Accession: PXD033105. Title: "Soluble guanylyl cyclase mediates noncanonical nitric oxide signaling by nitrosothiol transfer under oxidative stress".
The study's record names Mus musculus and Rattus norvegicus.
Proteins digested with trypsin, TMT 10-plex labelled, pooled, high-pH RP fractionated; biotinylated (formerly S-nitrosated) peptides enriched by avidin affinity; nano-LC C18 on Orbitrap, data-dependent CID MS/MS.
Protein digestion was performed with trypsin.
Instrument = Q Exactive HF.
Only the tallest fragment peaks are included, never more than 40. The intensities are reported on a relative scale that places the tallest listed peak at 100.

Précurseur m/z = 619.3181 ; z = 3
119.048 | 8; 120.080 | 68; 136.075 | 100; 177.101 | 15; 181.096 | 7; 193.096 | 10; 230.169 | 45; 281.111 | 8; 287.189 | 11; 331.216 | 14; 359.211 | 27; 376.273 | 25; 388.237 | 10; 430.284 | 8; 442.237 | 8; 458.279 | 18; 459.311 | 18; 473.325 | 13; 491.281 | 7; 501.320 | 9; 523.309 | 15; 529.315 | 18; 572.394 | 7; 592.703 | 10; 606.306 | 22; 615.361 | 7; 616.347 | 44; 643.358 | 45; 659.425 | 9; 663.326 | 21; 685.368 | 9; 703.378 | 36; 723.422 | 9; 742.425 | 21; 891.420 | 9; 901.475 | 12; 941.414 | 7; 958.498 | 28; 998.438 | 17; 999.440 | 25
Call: [TMT6plex]-EVANVC[Methylthio]NQSLM[Oxidation]K[TMT6plex] 99%
Modifications: a TMT 6/10/11-plex tag on the N-terminus, methylthio (MMTS) blocking on C6, oxidation on M11 and a TMT 6/10/11-plex tag on K12 | Formula: C71[13C]8H136N18[15N]2O24S3 | Monoisotopic mass: 1854.9408 Da | Mass error: -4.5 ppm | Intensity explained: 38% | Backbone bonds with an ion: 9 of 11 | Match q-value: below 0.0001 | Order not fixed by the main ion series: N7-Q8, S9-L10
What each peak is: 230.169 cleaved tag, 331.216 a1, 359.211 b1, 376.273 y1, 430.284 a2, 458.279 b2, 459.311 y2-CH4SO, 501.320 a3, 523.309 y2, 529.315 b3, 572.394 y3-CH4SO, 615.361 a4, 643.358 b4, 659.425 y4-CH4SO, 723.422 y4, 742.425 b5, 891.420 b6